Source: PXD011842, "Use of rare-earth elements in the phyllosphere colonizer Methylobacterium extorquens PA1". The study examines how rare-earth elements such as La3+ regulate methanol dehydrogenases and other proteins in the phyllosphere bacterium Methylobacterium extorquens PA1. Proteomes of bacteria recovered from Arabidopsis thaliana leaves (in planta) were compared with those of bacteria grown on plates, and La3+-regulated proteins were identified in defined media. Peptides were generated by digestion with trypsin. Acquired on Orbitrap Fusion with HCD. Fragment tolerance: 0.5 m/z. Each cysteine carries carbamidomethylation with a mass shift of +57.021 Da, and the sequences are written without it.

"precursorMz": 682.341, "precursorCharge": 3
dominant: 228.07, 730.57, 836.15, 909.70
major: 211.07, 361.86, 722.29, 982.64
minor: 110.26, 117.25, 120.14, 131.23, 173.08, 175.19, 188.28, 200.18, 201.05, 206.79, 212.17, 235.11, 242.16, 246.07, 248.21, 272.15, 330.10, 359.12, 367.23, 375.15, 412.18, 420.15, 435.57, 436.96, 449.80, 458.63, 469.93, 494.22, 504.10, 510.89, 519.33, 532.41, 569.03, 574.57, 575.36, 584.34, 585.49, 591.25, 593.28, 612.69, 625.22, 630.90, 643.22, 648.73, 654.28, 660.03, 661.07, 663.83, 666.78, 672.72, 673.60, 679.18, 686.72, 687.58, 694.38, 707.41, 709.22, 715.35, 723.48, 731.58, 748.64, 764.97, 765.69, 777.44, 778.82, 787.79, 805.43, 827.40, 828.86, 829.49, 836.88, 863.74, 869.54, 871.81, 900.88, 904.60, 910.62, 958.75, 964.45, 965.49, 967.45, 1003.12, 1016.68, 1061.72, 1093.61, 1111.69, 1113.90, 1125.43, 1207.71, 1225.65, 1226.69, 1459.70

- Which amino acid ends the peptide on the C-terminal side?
  Arginine, written R.

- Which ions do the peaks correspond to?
  Imm-H	110.26
Imm-F	120.14
y1	175.19
a2	200.18
b2-NH3	211.07
b2	228.07
y6^2+	361.86
b3	375.15
b9^2+	532.41
y5	625.22
y6	722.29
y6 13C	723.48
y12^2+	730.57
y14^2+	836.15
y7	869.54
y15^2+	909.70
y8	982.64
y9-H2O	1093.61
y9	1111.69
y10	1225.65
y10 13C	1226.69
y12	1459.70

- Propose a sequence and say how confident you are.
  VQFPNPHNELFPGMYVR
Posterior probability: 99%

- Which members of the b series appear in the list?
  b2, b3 and b9.

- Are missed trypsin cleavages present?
  None.

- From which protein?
  Efflux transporter periplasmic adaptor subunit (BK022_21470, A0A1S1NWL6), residues 297 to 313 (other genes whose proteins hold it: 1).